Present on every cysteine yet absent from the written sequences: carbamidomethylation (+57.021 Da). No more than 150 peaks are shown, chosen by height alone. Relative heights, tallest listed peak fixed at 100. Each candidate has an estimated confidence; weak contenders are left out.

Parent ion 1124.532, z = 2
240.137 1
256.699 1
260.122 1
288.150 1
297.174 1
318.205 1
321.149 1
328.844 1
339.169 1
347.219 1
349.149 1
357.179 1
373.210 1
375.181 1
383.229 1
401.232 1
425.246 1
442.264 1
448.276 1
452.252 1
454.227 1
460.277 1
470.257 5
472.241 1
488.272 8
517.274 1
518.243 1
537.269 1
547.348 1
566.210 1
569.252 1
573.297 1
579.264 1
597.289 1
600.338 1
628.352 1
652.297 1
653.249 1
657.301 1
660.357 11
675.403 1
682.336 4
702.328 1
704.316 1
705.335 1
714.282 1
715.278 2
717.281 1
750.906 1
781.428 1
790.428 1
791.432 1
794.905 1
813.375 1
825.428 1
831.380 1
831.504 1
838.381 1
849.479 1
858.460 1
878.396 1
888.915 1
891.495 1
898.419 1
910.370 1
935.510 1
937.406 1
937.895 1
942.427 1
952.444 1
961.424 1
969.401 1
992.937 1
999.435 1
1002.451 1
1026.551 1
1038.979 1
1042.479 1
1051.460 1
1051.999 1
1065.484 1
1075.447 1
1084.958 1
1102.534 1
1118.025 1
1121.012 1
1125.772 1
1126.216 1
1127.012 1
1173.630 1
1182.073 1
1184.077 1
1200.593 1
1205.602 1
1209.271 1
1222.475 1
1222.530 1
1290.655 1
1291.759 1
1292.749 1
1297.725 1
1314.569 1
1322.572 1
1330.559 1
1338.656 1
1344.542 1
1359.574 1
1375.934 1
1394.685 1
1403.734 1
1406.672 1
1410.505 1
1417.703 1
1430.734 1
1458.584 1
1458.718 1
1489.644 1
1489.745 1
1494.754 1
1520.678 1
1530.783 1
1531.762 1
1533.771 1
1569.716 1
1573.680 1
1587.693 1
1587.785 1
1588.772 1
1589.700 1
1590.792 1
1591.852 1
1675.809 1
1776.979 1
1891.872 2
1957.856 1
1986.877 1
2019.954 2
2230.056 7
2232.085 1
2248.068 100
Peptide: EVKDTEEEDFHVDQVTTVK (60%)
Precursor neutral mass: 2247.049 Da
Peak annotations: p (2248.07), y16 (1891.87), y17 (2019.95), y4 (448.28), y6 (675.40), b9 (1075.45), b4 (472.24), y7 (790.43), b6 (702.33), y9 (1026.55), y5 (547.35), y10 (1173.63), b18-H2O^2 (1042.48), b17-H2O^2 (992.94), b5 (573.30), b7 (831.38), b4-H2O (454.23), y14^2 (838.38), b7-H2O (813.38), y15^2 (888.92), b16-H2O^2 (942.43), b10 (1222.53), b13 (1573.68), b11 (1359.57), y14 (1675.81), y12 (1417.70)

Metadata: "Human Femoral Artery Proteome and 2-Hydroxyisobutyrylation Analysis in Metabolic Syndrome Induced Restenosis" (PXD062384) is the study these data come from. Biological source: Homo sapiens. Digested with trypsin. Mass spectrometer used: timsTOF Pro. The software merged each recognised isotope cluster into one peak at charge 1.